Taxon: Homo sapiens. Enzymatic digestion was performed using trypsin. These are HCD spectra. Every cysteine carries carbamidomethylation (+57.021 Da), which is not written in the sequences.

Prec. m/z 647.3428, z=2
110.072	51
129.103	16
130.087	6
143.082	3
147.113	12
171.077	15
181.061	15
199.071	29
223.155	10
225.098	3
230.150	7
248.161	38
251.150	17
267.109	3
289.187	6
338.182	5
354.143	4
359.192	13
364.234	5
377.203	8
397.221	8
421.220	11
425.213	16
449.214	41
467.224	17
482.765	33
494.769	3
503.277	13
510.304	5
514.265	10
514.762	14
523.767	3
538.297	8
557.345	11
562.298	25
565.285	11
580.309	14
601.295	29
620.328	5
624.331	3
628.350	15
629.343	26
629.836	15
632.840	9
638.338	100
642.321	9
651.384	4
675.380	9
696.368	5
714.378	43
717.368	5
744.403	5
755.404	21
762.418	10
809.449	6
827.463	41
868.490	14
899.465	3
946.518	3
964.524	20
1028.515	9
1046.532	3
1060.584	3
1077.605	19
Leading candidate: [+42.0106]-SSLHLLSHETK, 0.99
Molecular formula: C56H92N16O19; Calculated monoisotopic mass: 1292.6725 Da; Protein: Centrosomal protein 43 (CEP43, O95684); Position in protein: 215-225; Taxon: Homo sapiens
Fragment assignments: {"110.07": "immonium H", "129.10": "y1-H2O", "130.09": "y1-NH3", "147.11": "y1", "199.07": "b2-H2O", "223.16": "int(LH-CO)", "225.10": "int(SH)", "230.15": "y2-H2O", "248.16": "y2", "251.15": "int(LH)", "267.11": "int(HE)", "338.18": "int(SLH)", "354.14": "int(SHE)", "359.19": "y3-H2O", "364.23": "int(LHL)", "377.20": "y3", "449.21": "b4-H2O", "467.22": "b4", "482.77": "y8++", "514.27": "y4", "514.76": "b9-H2O++", "523.77": "b9++", "562.30": "b5-H2O", "565.29": "b10-H2O++", "580.31": "b5", "601.30": "y5", "638.34": "precursor-H2O++", "675.38": "b6-H2O", "696.37": "y6-H2O", "714.38": "y6", "762.42": "b7-H2O", "809.45": "y7-H2O", "827.46": "y7", "899.47": "b8-H2O", "946.52": "y8-H2O", "964.52": "y8", "1028.52": "b9-H2O", "1046.53": "b9", "1060.58": "y9-NH3", "1077.61": "y9"}